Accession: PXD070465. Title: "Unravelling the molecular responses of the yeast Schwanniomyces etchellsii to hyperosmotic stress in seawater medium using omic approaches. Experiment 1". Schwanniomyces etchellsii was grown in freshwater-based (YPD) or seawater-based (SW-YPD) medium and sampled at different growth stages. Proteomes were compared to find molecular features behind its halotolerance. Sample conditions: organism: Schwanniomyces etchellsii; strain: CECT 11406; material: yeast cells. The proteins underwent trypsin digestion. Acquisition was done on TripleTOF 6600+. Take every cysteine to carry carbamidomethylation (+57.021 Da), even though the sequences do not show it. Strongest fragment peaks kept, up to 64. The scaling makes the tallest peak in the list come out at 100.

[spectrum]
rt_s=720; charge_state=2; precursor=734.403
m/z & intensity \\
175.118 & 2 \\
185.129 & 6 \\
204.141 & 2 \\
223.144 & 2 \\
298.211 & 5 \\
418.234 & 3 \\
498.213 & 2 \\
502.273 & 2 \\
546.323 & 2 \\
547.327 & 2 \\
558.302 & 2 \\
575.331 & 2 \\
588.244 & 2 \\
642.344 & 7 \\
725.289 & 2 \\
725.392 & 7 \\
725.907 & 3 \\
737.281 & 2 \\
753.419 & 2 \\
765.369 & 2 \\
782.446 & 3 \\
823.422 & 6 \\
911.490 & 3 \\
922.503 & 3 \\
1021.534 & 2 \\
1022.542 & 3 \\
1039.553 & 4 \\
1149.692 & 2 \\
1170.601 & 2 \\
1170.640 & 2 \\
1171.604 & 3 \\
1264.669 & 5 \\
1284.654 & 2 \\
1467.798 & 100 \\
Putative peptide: AILMQEHVKVDGK
Chance of being right: 99%
Mods: none
Elemental formula: C64H110N18O19S
Calculated monoisotopic mass: 1466.7915 Da
Intensity explained: 83%
Bond coverage: 10 of 12
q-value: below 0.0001
Neutral mass: 1466.791 Da
Peaks accounted for: precursor 1467.80, y11(2+) 642.34, precursor-H2O(2+) 725.39, b2 185.13, b7 823.42, b11 1264.67, b3 298.21, y9 1039.55, y4 418.23, y8 911.49, y9-NH3 1022.54, y10 iso1 1171.60, y7 782.45, y5 546.32, y10 1170.60, b10(2+) 575.33, y9-H2O 1021.53